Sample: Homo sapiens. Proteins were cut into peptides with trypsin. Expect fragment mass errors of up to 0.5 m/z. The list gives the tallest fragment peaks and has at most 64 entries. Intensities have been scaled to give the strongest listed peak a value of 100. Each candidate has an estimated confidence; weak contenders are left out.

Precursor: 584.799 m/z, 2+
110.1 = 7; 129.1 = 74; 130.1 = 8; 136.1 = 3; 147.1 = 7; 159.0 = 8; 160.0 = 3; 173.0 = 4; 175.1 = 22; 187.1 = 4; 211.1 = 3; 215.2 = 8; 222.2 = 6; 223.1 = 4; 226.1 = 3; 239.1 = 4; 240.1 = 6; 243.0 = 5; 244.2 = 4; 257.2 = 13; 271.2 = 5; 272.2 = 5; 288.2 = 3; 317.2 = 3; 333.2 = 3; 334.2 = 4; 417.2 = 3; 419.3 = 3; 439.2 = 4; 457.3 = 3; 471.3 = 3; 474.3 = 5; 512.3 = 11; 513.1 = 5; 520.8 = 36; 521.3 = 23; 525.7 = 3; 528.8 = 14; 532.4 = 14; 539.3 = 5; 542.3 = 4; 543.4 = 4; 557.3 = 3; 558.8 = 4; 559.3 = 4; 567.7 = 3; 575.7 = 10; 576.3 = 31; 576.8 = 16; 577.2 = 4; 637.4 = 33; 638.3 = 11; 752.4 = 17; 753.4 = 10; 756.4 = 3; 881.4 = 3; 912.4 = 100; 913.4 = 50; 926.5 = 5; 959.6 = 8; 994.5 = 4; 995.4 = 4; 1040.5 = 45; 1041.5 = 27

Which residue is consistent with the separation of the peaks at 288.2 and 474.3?
The interval measures 186.1 and matches tryptophan (W), residue mass 186.1.

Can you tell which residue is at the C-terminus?
It is arginine (R).

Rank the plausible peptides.
KKC(+57.02)DYWIR [near certain, 99%]

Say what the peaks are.
m/z 912.4: y6
m/z 913.4: y6 M+1
m/z 1040.5: y7
m/z 520.8: y7++
m/z 637.4: y4
m/z 1041.5: y7 M+1
m/z 175.1: y1
m/z 752.4: y5
m/z 576.8: parent-NH3++
m/z 532.4: b4
m/z 257.2: b2
m/z 638.3: y4 M+1
m/z 575.7: parent-H2O++
m/z 753.4: y5 M+1
m/z 159.0: W immonium
m/z 240.1: b2-NH3
m/z 474.3: y3
m/z 271.2: y2-NH3
m/z 239.1: b2-H2O
m/z 994.5: b7
m/z 881.4: b6
m/z 457.3: y3-NH3
m/z 288.2: y2
m/z 136.1: Y immonium
m/z 417.2: b3